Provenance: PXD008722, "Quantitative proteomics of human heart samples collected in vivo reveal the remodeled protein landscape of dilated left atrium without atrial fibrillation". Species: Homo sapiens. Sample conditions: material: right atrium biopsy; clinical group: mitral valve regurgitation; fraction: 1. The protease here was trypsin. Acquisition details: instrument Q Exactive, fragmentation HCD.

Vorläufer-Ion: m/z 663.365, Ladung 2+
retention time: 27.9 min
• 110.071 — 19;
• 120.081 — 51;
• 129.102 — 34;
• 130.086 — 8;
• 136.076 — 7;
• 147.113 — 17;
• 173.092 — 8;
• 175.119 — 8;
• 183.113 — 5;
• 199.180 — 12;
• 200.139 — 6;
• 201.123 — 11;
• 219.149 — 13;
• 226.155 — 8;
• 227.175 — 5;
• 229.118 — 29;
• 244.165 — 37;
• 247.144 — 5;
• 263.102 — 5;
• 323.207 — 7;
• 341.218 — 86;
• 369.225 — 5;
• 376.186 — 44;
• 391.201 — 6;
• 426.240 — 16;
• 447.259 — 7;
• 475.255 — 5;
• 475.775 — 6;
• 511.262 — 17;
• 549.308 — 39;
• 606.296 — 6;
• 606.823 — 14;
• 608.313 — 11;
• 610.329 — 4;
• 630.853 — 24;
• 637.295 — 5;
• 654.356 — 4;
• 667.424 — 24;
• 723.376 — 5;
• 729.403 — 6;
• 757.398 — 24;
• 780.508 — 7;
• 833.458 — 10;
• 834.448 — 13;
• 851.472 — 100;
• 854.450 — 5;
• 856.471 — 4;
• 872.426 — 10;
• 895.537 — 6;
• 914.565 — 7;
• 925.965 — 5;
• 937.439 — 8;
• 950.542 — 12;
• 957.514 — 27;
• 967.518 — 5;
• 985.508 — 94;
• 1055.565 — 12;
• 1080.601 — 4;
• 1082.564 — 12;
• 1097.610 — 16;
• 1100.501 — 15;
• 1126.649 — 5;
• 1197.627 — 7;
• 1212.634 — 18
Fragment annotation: Imm-F at 120.081, y1-H2O at 129.102, y1-NH3 at 130.086, y1 at 147.113, a2 at 201.123, internal-FV-CO at 219.149, y2-H2O at 226.155, b2 at 229.118, y2 at 244.165, internal-FV at 247.144, internal-DF at 263.102, y3-H2O at 323.207, y3 at 341.218, b3 at 376.186, y7(2+) at 426.240, a4 at 447.259, b4 at 475.255, y8(2+) at 475.775, internal-PRQE at 511.262, y9(2+) at 549.308, y10(2+) at 606.823, internal-PRQEP at 608.313, p-H2O(2+) at 654.356, y7-H2O at 833.458, y7-NH3 at 834.448, y7 at 851.472, b7 at 856.471, y8 at 950.542, a8 at 957.514, b8 at 985.508, b9 at 1082.564, y9 at 1097.610, y10 at 1212.634
Proposed sequence: IDFVPRQEPPK
Estimated probability: 0.99
PTMs: none | Molecular formula: C61H96N16O17 | Calculated monoisotopic mass: 1324.7139 Da | Backbone bonds with an ion: 8 of 10 | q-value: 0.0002 | Protein: Myosin-binding protein C, cardiac-type (MYBPC3, Q14896) | Location: 636-646 | Protein's organism: Homo sapiens | Precursor neutral mass: 1324.715 Da